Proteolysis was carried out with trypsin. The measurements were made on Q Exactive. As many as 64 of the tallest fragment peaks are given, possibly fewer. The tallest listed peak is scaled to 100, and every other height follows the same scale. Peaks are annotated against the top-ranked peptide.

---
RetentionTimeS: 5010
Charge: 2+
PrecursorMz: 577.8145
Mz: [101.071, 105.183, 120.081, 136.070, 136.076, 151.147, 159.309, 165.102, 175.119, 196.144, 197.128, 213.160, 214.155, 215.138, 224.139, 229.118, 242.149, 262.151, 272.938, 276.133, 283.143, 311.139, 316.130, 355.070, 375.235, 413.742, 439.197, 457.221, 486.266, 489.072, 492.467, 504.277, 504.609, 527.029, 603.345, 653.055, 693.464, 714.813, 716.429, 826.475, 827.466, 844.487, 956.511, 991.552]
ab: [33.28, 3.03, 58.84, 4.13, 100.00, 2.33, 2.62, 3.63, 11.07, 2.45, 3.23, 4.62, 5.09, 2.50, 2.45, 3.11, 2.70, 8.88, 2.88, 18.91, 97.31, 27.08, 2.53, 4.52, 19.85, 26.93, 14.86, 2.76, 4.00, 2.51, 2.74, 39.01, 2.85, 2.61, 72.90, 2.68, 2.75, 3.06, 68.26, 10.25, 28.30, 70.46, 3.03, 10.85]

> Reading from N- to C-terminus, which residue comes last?
Arginine (R)

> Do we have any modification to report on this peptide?
No, none.

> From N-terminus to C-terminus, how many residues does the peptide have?
The peptide has 9 residues.

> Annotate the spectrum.
y1 +R at 175.119 | y2 +S at 262.151 | y3 +I at 375.235 | y4 +E at 504.277 | y5 +V at 603.345 | y6 +L at 716.429 | y7 +Q at 844.487 | y8 +F at 991.552 | b2 +YF at 311.139 | b3 +Q at 439.197 | y4-H2O at 486.266 | y7-H2O at 826.475 | y7-NH3 at 827.466 | y7-H2O++ at 413.742 | a2 at 283.143 | int. LV at 213.160 | int. QL-CO at 214.155 | int. VE at 229.118 | int. QL at 242.149 | int. FQ at 276.133 | immonium Q at 101.071 | immonium F at 120.081 | immonium Y at 136.076

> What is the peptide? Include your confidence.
{"YFQLVEISR": "99%"}

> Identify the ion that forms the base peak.
Ion immonium Y is the peak at m/z 136.076: the immonium ion of tyrosine.